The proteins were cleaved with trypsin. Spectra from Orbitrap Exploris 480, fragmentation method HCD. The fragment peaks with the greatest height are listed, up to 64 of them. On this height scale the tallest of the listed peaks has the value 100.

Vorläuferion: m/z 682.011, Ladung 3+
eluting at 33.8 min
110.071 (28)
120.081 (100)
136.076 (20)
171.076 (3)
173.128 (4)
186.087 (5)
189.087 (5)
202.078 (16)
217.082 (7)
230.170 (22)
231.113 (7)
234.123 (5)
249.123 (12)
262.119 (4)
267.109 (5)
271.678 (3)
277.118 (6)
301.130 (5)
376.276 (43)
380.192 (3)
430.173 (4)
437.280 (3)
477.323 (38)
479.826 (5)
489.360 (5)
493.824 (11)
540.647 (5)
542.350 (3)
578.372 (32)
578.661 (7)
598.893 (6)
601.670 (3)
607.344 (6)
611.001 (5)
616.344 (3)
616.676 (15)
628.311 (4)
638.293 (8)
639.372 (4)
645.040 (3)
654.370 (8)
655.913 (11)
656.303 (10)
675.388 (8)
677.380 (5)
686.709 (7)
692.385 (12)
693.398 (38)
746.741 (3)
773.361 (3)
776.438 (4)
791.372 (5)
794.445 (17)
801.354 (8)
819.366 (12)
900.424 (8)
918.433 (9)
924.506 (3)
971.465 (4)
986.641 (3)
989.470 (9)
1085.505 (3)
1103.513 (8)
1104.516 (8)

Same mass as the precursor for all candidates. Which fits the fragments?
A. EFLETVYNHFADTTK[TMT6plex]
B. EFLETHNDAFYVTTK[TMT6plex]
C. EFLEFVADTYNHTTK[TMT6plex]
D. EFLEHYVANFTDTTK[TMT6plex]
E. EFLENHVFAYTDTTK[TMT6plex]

Answer: D
Matched b and y ions by option: 5 for A, 4 for B, 4 for C, 11 for D and 6 for E.

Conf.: 99%
Annotated peaks: 110.071 imm. H | 120.081 imm. F | 136.076 imm. Y | 186.087 int AN | 189.087 int TD-CO | 217.082 int TD | 230.170 whole tag | 234.123 int NF-CO | 249.123 a2 | 262.119 int NF | 267.109 int EH | 277.118 b2 | 301.130 int HY | 376.276 y1 | 380.192 int LEH | 430.173 int EHY | 477.323 y2 | 578.372 y3 | 628.311 a5 | 638.293 b5-H2O | 656.303 b5 | 675.388 y4-H2O | 693.398 y4 | 776.438 y5-H2O | 791.372 a6 | 794.445 y5 | 801.354 b6-H2O | 819.366 b6 | 900.424 b7-H2O | 918.433 b7 | 971.465 b8-H2O | 989.470 b8 | 1085.505 b9-H2O | 1103.513 b9 | 1104.516 b9 M+1